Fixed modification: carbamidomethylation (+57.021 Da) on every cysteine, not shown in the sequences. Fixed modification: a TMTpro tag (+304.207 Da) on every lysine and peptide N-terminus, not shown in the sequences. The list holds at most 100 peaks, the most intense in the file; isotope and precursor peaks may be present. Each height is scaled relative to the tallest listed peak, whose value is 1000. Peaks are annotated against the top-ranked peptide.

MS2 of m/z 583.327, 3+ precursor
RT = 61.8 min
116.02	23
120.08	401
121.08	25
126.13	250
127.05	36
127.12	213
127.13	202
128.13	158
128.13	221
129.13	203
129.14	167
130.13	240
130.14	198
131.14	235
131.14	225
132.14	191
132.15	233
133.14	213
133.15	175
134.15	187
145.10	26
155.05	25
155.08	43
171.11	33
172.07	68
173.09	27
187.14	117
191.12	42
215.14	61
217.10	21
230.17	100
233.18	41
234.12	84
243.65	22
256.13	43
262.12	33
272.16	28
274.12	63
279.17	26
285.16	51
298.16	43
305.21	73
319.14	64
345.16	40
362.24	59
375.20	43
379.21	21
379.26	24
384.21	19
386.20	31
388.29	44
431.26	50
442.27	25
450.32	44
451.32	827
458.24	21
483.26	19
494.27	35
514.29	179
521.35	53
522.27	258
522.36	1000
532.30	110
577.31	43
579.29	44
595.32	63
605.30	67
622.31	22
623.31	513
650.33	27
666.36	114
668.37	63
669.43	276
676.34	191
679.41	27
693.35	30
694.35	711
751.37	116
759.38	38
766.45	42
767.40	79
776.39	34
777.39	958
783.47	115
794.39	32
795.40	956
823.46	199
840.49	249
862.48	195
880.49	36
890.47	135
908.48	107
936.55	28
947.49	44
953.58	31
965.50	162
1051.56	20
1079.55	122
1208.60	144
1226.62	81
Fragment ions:
451.32 y1 +K
522.36 y2 +A
669.43 y3 +F
783.47 y4 +N
840.49 y5 +G
953.58 y6 +L
362.24 b1 +G
522.27 b2 +C
623.31 b3 +T
694.35 b4 +A
795.40 b5 +T
908.48 b6 +L
965.50 b7 +G
1079.55 b8 +N
1226.62 b9 +F
766.45 y4-NH3
823.46 y5-NH3
936.55 y6-NH3
605.30 b3-H2O
676.34 b4-H2O
777.39 b5-H2O
890.47 b6-H2O
947.49 b7-H2O
1208.60 b9-H2O
494.27 a2
595.32 a3
666.36 a4
767.40 a5
880.49 a6
1051.56 a8
145.10 internal TA-CO
155.08 internal TA-H2O
171.11 internal LG
172.07 internal GN
173.09 internal TA
187.14 internal TL-CO
215.14 internal TL
234.12 internal NF-CO
262.12 internal NF
272.16 internal TLG
285.16 internal LGN
319.14 internal GNF
386.20 internal TLGN
120.08 immonium F
305.21 whole tag
126.13 reporter ion
127.12 reporter ion
127.13 reporter ion
128.13 reporter ion
128.13 reporter ion
129.13 reporter ion
129.14 reporter ion
130.13 reporter ion
130.14 reporter ion
131.14 reporter ion
131.14 reporter ion
132.14 reporter ion
132.15 reporter ion
133.14 reporter ion
133.15 reporter ion
134.15 reporter ion
121.08 immonium F isotope
Likeliest peptide: GCTATLGNFAK, confident, 99%
Modified residues: only the fixed ones
Molecular formula: C64[13C]14H128N16[15N]4O22S
Share of listed intensity explained: 87%
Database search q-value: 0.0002
Observed mass: 1746.959 Da
Stretches of unproven order: none

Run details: The sample originates from Rattus norvegicus. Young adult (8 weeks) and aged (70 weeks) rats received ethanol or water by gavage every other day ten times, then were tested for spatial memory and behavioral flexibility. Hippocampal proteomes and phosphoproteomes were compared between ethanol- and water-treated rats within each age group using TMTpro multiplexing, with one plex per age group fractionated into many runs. The sample: material: hippocampus; time: young adult (8 weeks old at start); tmt mix: ethanol gavage and water gavage rats; fraction: 11. The proteins underwent trypsin digestion. The data come from Q Exactive HF.